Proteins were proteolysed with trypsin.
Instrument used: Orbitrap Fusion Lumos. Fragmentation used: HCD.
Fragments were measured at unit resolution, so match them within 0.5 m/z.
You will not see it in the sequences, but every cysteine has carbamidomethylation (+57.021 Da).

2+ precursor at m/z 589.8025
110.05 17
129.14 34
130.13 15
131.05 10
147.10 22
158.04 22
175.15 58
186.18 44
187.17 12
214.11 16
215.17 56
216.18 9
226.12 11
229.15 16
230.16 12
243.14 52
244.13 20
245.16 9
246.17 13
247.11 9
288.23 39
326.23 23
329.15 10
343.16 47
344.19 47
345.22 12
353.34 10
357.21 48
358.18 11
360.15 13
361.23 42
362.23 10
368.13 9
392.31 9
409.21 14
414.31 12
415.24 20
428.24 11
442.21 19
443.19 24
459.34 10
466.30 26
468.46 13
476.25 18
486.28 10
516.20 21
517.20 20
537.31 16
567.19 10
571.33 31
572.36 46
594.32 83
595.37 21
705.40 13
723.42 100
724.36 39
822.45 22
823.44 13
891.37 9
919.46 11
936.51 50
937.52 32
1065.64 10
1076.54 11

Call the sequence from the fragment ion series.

Precursor record: m/z 589.8025 | charge 2+ | neutral mass 1177.590 Da.

y series, read from the C-terminus, starting from water plus a proton (19.018):
y1 175.15: +156.13 = R
y3 409.21: +234.06 = a mass that would fit A + Y, or F + S, or H + P, or M(+15.99) + S
y4 466.30: +57.09 = G
y5 537.31: +71.01 = A
y6 594.32: +57.01 = G
y7 723.42: +129.10 = E
y8 822.45: +99.03 = V
y9 936.51: +114.06 = N
y10 1065.64: +129.13 = E
Subtracting the last y ion from MH+: 112.96 = L/I

b series, N-terminal residue first, counted from a proton (1.007):
b2 243.14: +242.13 = a mass that would fit E + L/I, or K/Q + N
b3 357.21: +114.07 = N

What the steps support is LENVEGAG[gap 234.06]R; they leave the rest open. L is written for L/I.

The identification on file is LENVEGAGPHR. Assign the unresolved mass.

234.06: PH, 234.112 by calculation
Total: 1177.584 Da calculated, 1177.590 Da from the precursor.

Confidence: 99%
Labelled peaks: 175.15 [y1] | 409.21 [y3] | 466.30 [y4] | 537.31 [y5] | 594.32 [y6] | 723.42 [y7] | 822.45 [y8] | 936.51 [y9] | 1065.64 [y10] | 243.14 [b2] | 357.21 [b3] | 705.40 [y7-H2O] | 919.46 [y9-NH3] | 215.17 [a2] | 329.15 [a3] | 428.24 [a4] | 110.05 [H immonium] | 358.18 [b3 iso1] | 595.37 [y6 iso1] | 724.36 [y7 iso1] | 823.44 [y8 iso1] | 937.52 [y9 iso1]